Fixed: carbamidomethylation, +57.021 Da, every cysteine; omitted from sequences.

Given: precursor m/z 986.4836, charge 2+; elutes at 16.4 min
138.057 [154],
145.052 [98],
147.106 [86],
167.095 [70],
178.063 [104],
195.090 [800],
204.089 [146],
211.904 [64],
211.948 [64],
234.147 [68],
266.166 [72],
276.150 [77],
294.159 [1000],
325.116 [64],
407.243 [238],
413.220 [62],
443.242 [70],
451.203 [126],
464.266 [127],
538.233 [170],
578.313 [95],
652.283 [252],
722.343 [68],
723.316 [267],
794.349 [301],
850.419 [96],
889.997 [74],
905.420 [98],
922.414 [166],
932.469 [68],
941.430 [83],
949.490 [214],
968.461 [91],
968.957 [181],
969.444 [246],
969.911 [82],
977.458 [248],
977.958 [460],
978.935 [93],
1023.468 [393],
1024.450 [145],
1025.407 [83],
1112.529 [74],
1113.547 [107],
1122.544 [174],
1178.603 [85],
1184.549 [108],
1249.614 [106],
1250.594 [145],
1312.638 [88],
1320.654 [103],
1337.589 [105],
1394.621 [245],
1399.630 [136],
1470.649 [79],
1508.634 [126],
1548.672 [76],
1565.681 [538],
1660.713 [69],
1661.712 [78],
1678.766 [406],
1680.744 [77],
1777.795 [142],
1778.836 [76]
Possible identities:
  GHVLGNGSQVTQAANSGCSK, 0.99
PTMs: only the fixed ones; Chemical formula: C78H130N28O30S; Monoisotopic mass: 1970.9228 Da; Precursor error: +15.1 ppm; Bond coverage: 16 of 19; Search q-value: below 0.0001; From protein: Leucine zipper protein 1 (LUZP1, Q86V48)
Identified fragments: a(2) 167.10 | b(2) 195.09 | y(2) 234.15 | a(3) 266.17 | b(3)-H2O 276.15 | b(3) 294.16 | b(4) 407.24 | y(4) 451.20 | b(5) 464.27 | y(5) 538.23 | b(6) 578.31 | y(6) 652.28 | y(7) 723.32 | y(8) 794.35 | b(9) 850.42 | y(9) 922.41 | b(10)-NH3 932.47 | b(10) 949.49 | precursor-H2O++ 977.46 | precursor-NH3++ 977.96 | y(10) 1023.47 | y(11) 1122.54 | b(12) 1178.60 | b(13) 1249.61 | y(12) 1250.59 | b(14) 1320.65 | y(13) 1337.59 | y(14) 1394.62 | y(16)-NH3 1548.67 | y(16) 1565.68 | y(17) 1678.77

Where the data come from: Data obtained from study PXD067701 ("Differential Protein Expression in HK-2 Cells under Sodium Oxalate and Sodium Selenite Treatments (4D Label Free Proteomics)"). Origin (species): Homo sapiens. Sample conditions: strain: HK-2; material: cells. The enzyme used for digestion was trypsin. Tandem mass spectra were obtained on Q Exactive by means of HCD fragmentation.